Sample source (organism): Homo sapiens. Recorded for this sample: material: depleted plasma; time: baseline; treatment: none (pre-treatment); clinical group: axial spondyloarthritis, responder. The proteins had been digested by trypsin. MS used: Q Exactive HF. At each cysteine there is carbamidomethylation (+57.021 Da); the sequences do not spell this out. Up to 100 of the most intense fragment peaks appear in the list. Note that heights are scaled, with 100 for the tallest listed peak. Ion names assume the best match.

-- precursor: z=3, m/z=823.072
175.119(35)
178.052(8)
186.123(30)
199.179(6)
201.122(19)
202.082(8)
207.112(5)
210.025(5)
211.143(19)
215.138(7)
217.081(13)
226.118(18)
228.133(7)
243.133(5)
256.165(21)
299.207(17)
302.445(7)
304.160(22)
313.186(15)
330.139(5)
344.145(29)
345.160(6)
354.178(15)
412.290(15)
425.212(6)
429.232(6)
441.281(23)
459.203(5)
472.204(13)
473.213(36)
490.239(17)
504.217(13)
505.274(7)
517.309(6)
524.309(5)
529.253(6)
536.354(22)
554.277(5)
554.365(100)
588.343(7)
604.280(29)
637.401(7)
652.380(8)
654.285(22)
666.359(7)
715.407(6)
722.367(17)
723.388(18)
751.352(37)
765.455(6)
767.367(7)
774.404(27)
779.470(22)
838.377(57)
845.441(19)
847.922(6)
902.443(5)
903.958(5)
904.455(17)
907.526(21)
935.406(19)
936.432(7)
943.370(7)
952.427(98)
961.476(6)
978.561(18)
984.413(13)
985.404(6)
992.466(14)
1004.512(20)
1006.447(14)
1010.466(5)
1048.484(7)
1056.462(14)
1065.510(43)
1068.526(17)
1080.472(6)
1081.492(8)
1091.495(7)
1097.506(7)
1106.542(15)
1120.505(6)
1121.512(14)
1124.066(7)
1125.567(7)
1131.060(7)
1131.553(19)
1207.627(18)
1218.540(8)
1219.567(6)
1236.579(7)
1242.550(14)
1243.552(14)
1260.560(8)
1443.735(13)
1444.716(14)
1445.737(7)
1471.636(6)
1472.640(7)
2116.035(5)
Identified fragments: no ion series assigned
Ranking: none found
Observed mass: 2466.194 Da